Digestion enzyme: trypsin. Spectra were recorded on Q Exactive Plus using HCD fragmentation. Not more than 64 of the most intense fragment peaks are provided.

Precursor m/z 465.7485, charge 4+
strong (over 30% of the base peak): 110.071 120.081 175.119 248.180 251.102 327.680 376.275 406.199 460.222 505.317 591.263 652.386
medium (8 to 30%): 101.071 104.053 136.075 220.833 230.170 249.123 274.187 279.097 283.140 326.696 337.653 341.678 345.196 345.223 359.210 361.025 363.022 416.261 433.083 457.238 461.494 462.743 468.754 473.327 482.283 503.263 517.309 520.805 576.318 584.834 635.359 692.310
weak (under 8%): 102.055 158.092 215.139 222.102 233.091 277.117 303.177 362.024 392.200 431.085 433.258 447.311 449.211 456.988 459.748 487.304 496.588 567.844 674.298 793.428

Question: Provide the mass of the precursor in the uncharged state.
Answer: In daltons, 1858.965, from (m/z − 1.00728) × 4.

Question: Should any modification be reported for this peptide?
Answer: Yes. Present: a TMT 6/10/11-plex tag on the N-terminus.

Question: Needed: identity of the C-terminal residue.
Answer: Arginine, R.

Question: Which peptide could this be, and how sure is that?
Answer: (+229.16)-EWHELPANHTLQR [firm, 99%]

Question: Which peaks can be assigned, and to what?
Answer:
imm(Q)	101.071
imm(E)	102.055
imm(H)	110.071
y1-NH3	158.092
y1	175.119
tag ion	230.170
y2	303.177
b3^2	341.678
b1	359.210
b4^2	406.199
y3	416.261
y8-H2O^2	459.748
p-NH3^4	461.494
b5^2	462.743
y8^2	468.754
y4	517.309